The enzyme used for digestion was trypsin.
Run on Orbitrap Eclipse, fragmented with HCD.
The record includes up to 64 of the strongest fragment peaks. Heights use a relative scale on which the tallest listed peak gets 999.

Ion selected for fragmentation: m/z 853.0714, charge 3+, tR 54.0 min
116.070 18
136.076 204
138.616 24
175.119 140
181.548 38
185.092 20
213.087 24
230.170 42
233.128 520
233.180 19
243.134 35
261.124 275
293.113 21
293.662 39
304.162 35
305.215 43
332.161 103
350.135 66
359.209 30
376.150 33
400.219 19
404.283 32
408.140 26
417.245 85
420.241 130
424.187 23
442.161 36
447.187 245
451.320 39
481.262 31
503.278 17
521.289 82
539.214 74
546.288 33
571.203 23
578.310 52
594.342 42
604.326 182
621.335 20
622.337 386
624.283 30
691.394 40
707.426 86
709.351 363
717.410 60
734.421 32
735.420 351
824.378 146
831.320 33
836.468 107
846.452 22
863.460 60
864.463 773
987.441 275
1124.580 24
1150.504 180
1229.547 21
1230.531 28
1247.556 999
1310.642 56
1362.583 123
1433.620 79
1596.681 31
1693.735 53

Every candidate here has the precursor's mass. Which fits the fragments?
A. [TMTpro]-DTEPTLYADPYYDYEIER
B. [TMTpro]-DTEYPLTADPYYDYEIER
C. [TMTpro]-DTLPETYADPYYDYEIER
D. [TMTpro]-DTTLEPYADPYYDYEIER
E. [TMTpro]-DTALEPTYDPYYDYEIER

Select D ([TMTpro]-DTTLEPYADPYYDYEIER).

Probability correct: 0.99
Identified fragments: 136.08: Imm-Y; 175.12: y1; 185.09: int. DP-CO; 213.09: int. DP; 233.13: int. PY-CO; 243.13: int. LE; 261.12: int. PY; 293.11: int. YE; 304.16: y2; 305.22: cleaved tag; 332.16: int. PYA; 350.14: int. YAD; 376.15: int. DPY; 400.22: y3-NH3; 408.14: int. DYE; 417.25: y3; 420.24: b1; 424.19: int. PYY; 442.16: int. YYD; 447.19: int. PYAD; 503.28: b2-H2O; 521.29: b2; 539.21: int. DPYY; 546.29: y4; 571.20: int. YDYE; 594.34: a3; 604.33: b3-H2O; 622.34: b3; 624.28: y9++; 707.43: a4; 709.35: y5; 717.41: b4-H2O; 735.42: b4; 824.38: y6; 831.32: int. PYYDYE; 836.47: a5; 846.45: b5-H2O; 864.46: b5; 987.44: y7; 1124.58: b7; 1150.50: y8; 1229.55: y9-H2O; 1230.53: y9-NH3; 1247.56: y9; 1310.64: b9; 1362.58: y10; 1433.62: y11; 1596.68: y12; 1693.74: y13